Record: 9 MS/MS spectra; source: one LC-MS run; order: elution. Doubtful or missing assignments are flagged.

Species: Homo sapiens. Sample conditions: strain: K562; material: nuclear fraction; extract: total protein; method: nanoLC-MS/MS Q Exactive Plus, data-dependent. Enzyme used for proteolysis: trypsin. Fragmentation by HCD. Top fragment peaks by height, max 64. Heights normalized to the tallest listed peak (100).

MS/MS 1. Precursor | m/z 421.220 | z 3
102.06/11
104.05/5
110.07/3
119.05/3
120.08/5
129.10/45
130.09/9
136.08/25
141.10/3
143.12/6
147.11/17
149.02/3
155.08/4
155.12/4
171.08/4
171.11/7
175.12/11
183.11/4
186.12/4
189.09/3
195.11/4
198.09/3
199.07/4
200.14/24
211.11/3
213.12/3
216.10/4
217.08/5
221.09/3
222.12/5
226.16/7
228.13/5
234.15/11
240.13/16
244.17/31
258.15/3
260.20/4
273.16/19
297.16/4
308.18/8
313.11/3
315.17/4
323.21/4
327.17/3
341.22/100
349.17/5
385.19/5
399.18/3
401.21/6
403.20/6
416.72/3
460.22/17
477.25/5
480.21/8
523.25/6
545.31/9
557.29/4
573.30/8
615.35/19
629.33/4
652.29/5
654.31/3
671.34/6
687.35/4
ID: EKYGINTDPPK, 0.99
Modifications: none
Protein: Splicing factor 3B subunit 6 (SF3B6, Q9Y3B4)
Fragment assignments:
147.11 y1
244.17 y2
341.22 y3
171.11 y3 2+
557.29 y5
671.34 y6
258.15 b2
211.11 b3 2+
129.10 y1-H2O
130.09 y1-NH3
226.16 y2-H2O
323.21 y3-H2O
654.31 y6-NH3
327.17 y6-H2O 2+
240.13 b2-H2O
403.20 b3-H2O
460.22 b4-H2O
573.30 b5-H2O
687.35 b6-H2O
102.06 a1
189.09 internal TD-CO
195.11 internal PP
198.09 internal NT-H2O
199.07 internal TD-H2O
200.14 internal IN-CO
216.10 internal NT
217.08 internal TD
221.09 internal YG
228.13 internal IN
136.08 immonium Y

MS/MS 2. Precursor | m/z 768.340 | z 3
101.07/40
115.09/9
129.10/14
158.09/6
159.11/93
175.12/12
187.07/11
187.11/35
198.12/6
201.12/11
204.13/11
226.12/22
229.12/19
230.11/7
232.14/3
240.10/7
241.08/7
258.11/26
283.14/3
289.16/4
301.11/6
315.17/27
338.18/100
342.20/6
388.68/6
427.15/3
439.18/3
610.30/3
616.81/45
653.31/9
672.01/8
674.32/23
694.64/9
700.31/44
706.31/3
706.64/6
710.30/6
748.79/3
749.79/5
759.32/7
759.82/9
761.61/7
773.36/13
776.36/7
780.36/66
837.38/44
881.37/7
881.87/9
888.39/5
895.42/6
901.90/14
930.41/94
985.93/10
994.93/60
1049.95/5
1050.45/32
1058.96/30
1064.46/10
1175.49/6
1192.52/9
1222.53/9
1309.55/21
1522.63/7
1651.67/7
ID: SVQEGENPDDGVRGSPPEDYR, 0.90
Modifications: none
Protein: RNA-binding protein 34 (RBM34, P42696)
Fragment assignments:
175.12 y1
338.18 y2
776.36 y6
388.68 y6 2+
616.81 y11 2+
674.32 y12 2+
780.36 y14 2+
837.38 y15 2+
901.90 y16 2+
930.41 y17 2+
994.93 y18 2+
1058.96 y19 2+
706.31 y19 3+
187.11 b2
315.17 b3
158.09 y1-NH3
985.93 y18-H2O 2+
1049.95 y19-H2O 2+
1050.45 y19-NH3 2+
159.11 a2
187.07 internal EG
230.11 internal QE-CO
240.10 internal QE-H2O
258.11 internal QE
301.11 internal GEN
439.18 internal PPED
101.07 immonium Q
706.64 y19 3+ isotope

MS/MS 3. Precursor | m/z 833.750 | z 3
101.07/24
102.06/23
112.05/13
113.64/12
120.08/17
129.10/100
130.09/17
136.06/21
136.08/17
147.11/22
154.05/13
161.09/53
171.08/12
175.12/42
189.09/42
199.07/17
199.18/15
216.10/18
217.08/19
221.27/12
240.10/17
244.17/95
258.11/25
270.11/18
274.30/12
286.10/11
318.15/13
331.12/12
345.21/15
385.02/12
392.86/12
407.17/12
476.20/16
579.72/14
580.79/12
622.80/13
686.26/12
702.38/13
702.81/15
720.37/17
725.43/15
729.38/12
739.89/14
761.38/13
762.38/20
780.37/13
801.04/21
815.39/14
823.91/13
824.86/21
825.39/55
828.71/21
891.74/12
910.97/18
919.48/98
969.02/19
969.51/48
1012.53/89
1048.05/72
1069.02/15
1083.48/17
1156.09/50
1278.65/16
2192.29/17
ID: TSSEASVSSSVAKNSSSSGTSLLTPK, 0.90
Modifications: none
Protein: CDKN2A-interacting protein (CDKN2AIP, Q9NXV6)
Fragment assignments:
147.11 y1
244.17 y2
345.21 y3
1278.65 y13
919.48 y19 2+
969.02 y20 2+
1012.53 y21 2+
1048.05 y22 2+
1156.09 y24 2+
189.09 b2
476.20 b5
129.10 y1-H2O
130.09 y1-NH3
910.97 y19-NH3 2+
171.08 b2-H2O
258.11 b3-H2O
1069.02 b23-H2O 2+
161.09 a2
199.07 internal SE-H2O
217.08 internal SE
102.06 immonium E

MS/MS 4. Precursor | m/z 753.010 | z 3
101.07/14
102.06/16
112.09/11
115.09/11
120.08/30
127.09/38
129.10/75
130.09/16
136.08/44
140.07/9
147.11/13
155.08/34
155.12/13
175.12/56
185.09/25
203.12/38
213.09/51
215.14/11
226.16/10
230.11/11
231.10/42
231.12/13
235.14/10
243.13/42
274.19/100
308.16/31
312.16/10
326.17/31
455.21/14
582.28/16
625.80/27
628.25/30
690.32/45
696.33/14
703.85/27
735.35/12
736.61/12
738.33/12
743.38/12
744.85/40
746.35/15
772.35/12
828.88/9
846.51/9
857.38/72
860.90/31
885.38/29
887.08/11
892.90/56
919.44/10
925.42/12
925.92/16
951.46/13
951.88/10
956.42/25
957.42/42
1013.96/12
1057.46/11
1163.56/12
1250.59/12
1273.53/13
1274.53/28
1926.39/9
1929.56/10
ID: ETLEAGNYESPM(ox)ELC(cam)KDVR, 0.99
Modifications: oxidation on M12 and carbamidomethylation on C15
Protein: PH-interacting protein (PHIP, Q8WWQ0)
Fragment assignments:
175.12 y1
274.19 y2
1163.56 y9
582.28 y9 2+
1250.59 y10
625.80 y10 2+
690.32 y11 2+
828.88 y13 2+
857.38 y14 2+
892.90 y15 2+
957.42 y16 2+
1013.96 y17 2+
231.10 b2
925.42 y16-CH4SO 2+
213.09 b2-H2O
326.17 b3-H2O
455.21 b4-H2O
102.06 a1
185.09 internal SP
215.14 internal TL
243.13 internal LE
112.09 immonium R-NH3
136.08 immonium Y
925.92 y16-CH4SO 2+ isotope

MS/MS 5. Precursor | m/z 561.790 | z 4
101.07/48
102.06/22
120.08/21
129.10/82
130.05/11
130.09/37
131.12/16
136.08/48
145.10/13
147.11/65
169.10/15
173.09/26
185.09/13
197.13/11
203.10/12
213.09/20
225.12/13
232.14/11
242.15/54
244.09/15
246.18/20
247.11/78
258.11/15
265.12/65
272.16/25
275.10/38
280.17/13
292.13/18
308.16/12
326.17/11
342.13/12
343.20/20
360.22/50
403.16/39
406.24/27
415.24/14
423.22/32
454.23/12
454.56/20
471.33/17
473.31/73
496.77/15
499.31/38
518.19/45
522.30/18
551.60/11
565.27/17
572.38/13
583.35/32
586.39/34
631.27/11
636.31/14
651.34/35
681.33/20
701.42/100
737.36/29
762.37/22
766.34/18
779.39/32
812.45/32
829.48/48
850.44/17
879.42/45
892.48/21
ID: (carb)-WEMARHLREYQDLLNVK, 0.99
Modifications: carbamylation on the N-terminus
Protein: Neurofilament medium polypeptide (NEFM, P07197)
Fragment assignments:
147.11 y1
246.18 y2
360.22 y3
473.31 y4
586.39 y5
701.42 y6
829.48 y7
415.24 y7 2+
496.77 y8 2+
129.10 y1-H2O
130.09 y1-NH3
343.20 y3-NH3
812.45 y7-NH3
406.24 y7-H2O 2+
101.07 immonium Q
102.06 immonium E
136.08 immonium Y

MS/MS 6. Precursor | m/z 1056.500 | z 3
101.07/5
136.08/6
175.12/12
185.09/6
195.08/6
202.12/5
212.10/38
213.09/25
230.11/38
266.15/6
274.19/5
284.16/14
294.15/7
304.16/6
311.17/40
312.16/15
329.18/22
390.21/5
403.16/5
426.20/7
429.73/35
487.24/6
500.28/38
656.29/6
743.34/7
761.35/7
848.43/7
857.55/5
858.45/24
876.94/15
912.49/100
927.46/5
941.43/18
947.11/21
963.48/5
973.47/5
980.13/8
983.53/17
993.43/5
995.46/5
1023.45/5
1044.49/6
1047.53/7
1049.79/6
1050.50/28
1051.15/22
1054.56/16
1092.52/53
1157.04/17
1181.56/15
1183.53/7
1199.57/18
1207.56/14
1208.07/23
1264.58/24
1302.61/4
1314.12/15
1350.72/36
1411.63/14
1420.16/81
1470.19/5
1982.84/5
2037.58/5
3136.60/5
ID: QTVPDVNTEPSQNEQIIWDDPTAREER, 0.90
Modifications: none
Protein: DNA topoisomerase 2-binding protein 1 (TOPBP1, Q92547)
Fragment assignments:
175.12 y1
304.16 y2
858.45 y7
429.73 y7 2+
973.47 y8
487.24 y8 2+
1092.52 y18 2+
1157.04 y19 2+
1207.56 y20 2+
1264.58 y21 2+
1314.12 y22 2+
1420.16 y24 2+
947.11 y24 3+
980.13 y25 3+
230.11 b2
329.18 b3
212.10 b2-H2O
213.09 b2-NH3
311.17 b3-H2O
312.16 b3-NH3
101.07 a1
202.12 a2
1050.50 prec-H2O 3+
185.09 internal PS
426.20 internal PDVN
656.29 internal PDVNTE
1208.07 y20 2+ isotope

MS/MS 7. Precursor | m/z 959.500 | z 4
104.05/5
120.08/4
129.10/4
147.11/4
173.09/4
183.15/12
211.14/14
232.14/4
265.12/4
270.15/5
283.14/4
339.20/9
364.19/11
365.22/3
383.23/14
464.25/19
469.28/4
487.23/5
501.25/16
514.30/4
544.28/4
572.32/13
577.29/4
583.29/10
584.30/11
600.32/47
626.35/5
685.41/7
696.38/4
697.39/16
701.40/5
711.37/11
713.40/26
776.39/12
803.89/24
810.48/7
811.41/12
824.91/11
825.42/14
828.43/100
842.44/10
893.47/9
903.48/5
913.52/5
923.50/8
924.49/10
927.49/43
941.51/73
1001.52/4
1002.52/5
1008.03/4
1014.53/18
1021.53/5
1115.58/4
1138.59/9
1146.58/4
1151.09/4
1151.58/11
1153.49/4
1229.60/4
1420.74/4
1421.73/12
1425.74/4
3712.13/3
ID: TAPLPPASQTTPLQMALN(deam)GKPAPPPQSQSPEVEQLGR, 0.90
Modifications: deamidation on N18
Protein: Nuclear pore complex protein Nup98-Nup96 (NUP98, P52948)
Fragment assignments:
232.14 y2
701.40 y6
927.49 y8
464.25 y8 2+
1014.53 y9
1229.60 y11
776.39 y14 2+
824.91 y15 2+
1001.52 y19 2+
1115.58 y21 2+
1151.09 y22 2+
811.41 y23 3+
1151.58 y33 3+
173.09 b2
270.15 b3
383.23 b4
365.22 b4-H2O
339.20 internal PLQ
104.05 immonium M

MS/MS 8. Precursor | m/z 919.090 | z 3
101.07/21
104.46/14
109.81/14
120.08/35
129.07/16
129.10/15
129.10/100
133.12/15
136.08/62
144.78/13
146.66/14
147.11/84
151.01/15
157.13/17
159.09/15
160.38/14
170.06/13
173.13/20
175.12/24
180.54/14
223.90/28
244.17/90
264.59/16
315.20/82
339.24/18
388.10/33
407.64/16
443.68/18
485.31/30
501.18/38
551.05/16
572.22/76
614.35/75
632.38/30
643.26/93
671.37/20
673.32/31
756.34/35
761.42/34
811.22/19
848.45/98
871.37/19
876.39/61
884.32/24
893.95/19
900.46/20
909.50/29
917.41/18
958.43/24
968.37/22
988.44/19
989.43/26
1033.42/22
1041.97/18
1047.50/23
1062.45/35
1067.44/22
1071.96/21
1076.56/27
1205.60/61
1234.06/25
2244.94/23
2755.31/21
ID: ADKSVLGPEDFM(ox)DEEDLSEFGIAPK, 0.90
Modifications: oxidation on M12
Protein: G patch domain-containing protein 1 (GPATCH1, Q9BRR8)
Fragment assignments:
147.11 y1
244.17 y2
315.20 y3
485.31 y5
632.38 y6
761.42 y7
848.45 y8
1076.56 y10
1205.60 y11
614.35 b6
671.37 b7
1062.45 b19 2+
129.10 y1-H2O
989.43 b18-NH3 2+
120.08 immonium F

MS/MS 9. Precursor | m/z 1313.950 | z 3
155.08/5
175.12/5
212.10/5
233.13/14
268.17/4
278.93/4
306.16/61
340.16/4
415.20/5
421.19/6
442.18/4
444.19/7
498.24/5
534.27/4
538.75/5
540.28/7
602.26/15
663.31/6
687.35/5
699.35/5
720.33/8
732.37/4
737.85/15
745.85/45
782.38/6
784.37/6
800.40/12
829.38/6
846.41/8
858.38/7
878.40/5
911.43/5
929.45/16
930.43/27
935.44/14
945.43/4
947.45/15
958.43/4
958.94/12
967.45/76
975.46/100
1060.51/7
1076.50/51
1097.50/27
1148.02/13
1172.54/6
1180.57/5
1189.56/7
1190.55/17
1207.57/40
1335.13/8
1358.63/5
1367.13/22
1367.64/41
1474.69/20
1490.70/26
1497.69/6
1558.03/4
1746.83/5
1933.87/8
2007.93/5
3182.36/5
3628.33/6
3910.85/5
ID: QTQFGGLNTPYPGGLNTPYPGGMTPGLM(ox)TPGTGELDMR, 0.50; QTQFGGLNTPYPGGLNTPYPGGM(ox)TPGLMTPGTGELDMR, 0.40
Protein: Pre-mRNA-processing factor 6 (PRPF6, O94906)
Fragment assignments under the best match:
175.12 y1
306.16 y2
421.19 y3
534.27 y4
663.31 y5
720.33 y6
878.40 y8
975.46 y9
1076.50 y10
538.75 y10 2+
1490.70 y14
745.85 y14 2+
1933.87 y19
967.45 y19 2+
1097.50 y21 2+
1148.02 y22 2+
1367.13 y27 2+
732.37 b7
846.41 b8
947.45 b9
1207.57 b11
1746.83 b17
958.43 y9-NH3
935.44 y19-CH4SO 2+
958.94 y19-NH3 2+
1335.13 y27-CH4SO 2+
1358.63 y27-NH3 2+
212.10 b2-H2O
340.16 b3-H2O
602.26 b6-NH3
829.38 b8-NH3
929.45 b9-H2O
930.43 b9-NH3
1189.56 b11-H2O
1190.55 b11-NH3
155.08 internal PG
268.17 internal PGL
415.20 internal PGLM(ox)
444.19 internal PGGMT
540.28 internal PGGLNT